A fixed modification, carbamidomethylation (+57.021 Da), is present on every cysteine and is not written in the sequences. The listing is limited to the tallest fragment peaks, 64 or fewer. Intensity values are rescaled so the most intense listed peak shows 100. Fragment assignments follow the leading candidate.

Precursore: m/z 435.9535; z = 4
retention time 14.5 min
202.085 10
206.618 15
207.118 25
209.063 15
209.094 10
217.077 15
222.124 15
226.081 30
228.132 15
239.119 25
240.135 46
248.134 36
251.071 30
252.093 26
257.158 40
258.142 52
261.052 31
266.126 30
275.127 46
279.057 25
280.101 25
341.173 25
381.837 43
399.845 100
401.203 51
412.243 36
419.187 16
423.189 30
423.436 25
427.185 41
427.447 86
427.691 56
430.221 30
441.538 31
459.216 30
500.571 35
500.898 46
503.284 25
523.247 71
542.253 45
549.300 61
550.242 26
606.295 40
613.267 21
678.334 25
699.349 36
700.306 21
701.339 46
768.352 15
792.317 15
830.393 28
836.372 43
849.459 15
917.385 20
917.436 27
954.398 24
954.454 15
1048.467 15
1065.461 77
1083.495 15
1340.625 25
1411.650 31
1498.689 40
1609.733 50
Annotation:
| m/z | ion |
|---|---|
| 206.618 | y3^2 |
| 549.300 | y4 |
| 678.334 | y5 |
| 954.454 | y7 |
| 1083.495 | y8 |
| 542.253 | y8^2 |
| 606.295 | y9^2 |
| 1340.625 | y10 |
| 1411.650 | y11 |
| 1498.689 | y12 |
| 258.142 | y2-NH3 |
| 1065.461 | y8-H2O |
| 1609.733 | y13-NH3 |
| 226.081 | b2-NH3 |
ID: NQSAEKEEFEHHQK [high, 99%]
Mods: none | Theoretical neutral mass: 1739.7863 Da | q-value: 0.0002 | Stretches of unproven order: N1-Q2, E8-F9, H12-K14

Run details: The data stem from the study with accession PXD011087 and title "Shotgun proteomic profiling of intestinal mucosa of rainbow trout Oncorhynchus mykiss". The sample was prepared from Oncorhynchus mykiss. The peptides come from proteins digested with trypsin. Run on TripleTOF 5600.